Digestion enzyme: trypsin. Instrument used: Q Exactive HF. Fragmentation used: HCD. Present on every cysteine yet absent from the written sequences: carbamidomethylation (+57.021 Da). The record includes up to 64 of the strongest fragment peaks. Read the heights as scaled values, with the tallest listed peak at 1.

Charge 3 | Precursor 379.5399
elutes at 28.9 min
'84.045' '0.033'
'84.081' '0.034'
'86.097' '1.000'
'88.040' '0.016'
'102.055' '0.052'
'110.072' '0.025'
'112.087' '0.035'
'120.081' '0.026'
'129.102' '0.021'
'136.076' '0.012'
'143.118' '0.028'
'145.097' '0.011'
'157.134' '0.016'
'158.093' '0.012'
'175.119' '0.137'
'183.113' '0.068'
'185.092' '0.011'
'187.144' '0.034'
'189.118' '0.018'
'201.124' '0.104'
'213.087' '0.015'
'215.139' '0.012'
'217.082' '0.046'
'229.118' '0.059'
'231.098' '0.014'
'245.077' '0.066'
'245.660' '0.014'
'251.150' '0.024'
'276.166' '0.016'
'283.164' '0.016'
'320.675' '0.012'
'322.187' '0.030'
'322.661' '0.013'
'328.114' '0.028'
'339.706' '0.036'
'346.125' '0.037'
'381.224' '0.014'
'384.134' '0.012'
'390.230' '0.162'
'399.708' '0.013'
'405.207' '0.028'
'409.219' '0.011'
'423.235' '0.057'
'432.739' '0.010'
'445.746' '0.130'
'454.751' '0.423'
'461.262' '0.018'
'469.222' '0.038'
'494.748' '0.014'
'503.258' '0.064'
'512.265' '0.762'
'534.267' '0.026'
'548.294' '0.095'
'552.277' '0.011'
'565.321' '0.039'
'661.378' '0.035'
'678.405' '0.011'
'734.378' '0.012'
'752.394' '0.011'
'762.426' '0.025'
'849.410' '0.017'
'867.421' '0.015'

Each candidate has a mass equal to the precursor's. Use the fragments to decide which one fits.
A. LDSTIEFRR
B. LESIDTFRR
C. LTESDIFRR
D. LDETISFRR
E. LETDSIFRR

D, peptide LDETISFRR.

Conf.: firm, 99%
Peaks accounted for:
| m/z | ion |
|---|---|
| 84.045 | imm. E-H2O |
| 86.097 | imm. L/I |
| 88.040 | imm. D |
| 102.055 | imm. E |
| 112.087 | imm. R-NH3 |
| 120.081 | imm. F |
| 158.093 | y1-NH3 |
| 175.119 | y1 |
| 187.144 | int(TI-CO) |
| 201.124 | a2 |
| 213.087 | int(ET-H2O) |
| 215.139 | int(TI) |
| 217.082 | int(DE-CO) |
| 229.118 | b2 |
| 231.098 | int(ET) |
| 245.077 | int(DE) |
| 283.164 | y4²⁺ |
| 328.114 | int(DET-H2O) |
| 339.706 | y5²⁺ |
| 346.125 | int(DET) |
| 381.224 | y6-H2O²⁺ |
| 390.230 | y6²⁺ |
| 445.746 | y7-H2O²⁺ |
| 454.751 | y7²⁺ |
| 461.262 | y3-NH3 |
| 503.258 | y8-H2O²⁺ |
| 512.265 | y8²⁺ |
| 548.294 | y4-NH3 |
| 565.321 | y4 |
| 661.378 | y5-NH3 |
| 678.405 | y5 |
| 762.426 | y6-NH3 |